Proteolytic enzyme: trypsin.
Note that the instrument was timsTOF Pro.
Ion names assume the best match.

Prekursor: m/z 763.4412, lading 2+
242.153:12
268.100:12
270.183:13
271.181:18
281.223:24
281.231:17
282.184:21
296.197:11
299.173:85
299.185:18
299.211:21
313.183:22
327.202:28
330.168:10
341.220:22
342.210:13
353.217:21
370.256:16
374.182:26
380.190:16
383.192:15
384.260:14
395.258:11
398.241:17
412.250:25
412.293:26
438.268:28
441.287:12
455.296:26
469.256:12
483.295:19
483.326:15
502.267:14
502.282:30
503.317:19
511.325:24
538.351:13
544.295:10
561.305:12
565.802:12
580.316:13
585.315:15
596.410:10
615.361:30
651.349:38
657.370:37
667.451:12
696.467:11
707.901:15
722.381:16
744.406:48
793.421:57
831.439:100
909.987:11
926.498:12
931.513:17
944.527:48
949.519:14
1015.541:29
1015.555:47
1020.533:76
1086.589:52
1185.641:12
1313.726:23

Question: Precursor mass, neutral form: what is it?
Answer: Using (m/z − 1.00728) × 2, the mass is 1524.868 Da.

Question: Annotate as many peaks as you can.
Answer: y4 = 502.282; y5 +L = 615.361; y6 +E = 744.406; y7 +S = 831.439; y8 +L = 944.527; y9 +A = 1015.555; y10 +A = 1086.589; y13 +GGL = 1313.726; y13 2+ = 657.370; b3 +LVG = 270.183; b4 +G = 327.202; b6 +LA = 511.325; y8-H2O = 926.498; a4 = 299.211; int. GGLA = 299.173; int. LSE = 330.168; int. LHAF = 469.256

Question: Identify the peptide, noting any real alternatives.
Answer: LVGGLAALSELHAFK, 0.99

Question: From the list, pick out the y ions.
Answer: y4, y5, y6, y7, y8, y9, y10 and y13.

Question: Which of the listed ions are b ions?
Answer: b3, b4 and b6.

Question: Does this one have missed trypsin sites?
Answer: Missed cleavages: none.

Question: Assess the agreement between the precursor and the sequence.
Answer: The calculated m/z equals 763.4405; accordingly, the error equals +0.9 ppm.